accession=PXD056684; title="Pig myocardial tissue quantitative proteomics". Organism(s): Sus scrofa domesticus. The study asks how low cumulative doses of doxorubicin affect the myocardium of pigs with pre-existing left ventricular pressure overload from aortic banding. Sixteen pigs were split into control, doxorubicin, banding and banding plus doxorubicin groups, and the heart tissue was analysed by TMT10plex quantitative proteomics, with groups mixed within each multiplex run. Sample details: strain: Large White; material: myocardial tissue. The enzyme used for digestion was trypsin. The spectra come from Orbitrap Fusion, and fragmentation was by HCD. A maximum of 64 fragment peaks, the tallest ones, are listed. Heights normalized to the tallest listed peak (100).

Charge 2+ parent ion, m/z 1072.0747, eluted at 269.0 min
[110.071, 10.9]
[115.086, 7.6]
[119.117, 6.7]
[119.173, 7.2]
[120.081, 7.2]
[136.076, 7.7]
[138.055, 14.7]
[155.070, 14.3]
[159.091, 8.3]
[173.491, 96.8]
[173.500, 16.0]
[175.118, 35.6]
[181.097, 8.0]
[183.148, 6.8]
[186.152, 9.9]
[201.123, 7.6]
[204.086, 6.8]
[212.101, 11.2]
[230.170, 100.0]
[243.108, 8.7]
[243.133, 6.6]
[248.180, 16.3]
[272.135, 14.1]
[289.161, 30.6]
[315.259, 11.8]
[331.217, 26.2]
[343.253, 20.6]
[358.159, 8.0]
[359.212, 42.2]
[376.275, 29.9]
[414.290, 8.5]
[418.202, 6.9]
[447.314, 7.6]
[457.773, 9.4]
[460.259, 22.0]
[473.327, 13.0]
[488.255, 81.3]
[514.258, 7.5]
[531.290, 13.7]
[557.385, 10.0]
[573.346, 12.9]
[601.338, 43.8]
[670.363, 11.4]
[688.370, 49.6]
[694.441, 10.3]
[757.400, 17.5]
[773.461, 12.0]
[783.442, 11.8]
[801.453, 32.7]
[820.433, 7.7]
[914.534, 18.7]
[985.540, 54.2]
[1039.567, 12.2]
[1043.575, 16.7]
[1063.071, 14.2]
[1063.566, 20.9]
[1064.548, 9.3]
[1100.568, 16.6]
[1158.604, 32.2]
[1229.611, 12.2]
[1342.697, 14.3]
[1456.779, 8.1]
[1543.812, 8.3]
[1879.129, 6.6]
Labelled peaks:
175.118: y1
289.161: y2
418.202: y3
531.290: y4
985.540: y8
1100.568: y9
1229.611: y10
1342.697: y11
359.212: b1
488.255: b2
601.338: b3
688.370: b4
801.453: b5
914.534: b6
1043.575: b7
1158.604: b8
272.135: y2-NH3
514.258: y4-NH3
670.363: b4-H2O
783.442: b5-H2O
331.217: a1
460.259: a2
573.346: a3
773.461: a5
1063.071: p-H2O++
1063.566: p-NH3++
201.123: internal IS
243.108: internal NQ
243.133: internal EI
358.159: internal LED
230.170: cleaved tag
Best candidate: (+229.16)-EEISLLEDLNQVIENR - 99%
Modifications: a TMT 6/10/11-plex tag on the N-terminus
Formula: C89[13C]4H156N23[15N]O33
Error: -1.1 ppm
Bonds covered: 12 of 15
Protein: Sarcalumenin (SRL, F1RK48)
Species: Sus scrofa
Precursor neutral mass: 2142.135 Da
Residues whose order the peaks leave open: L9-V12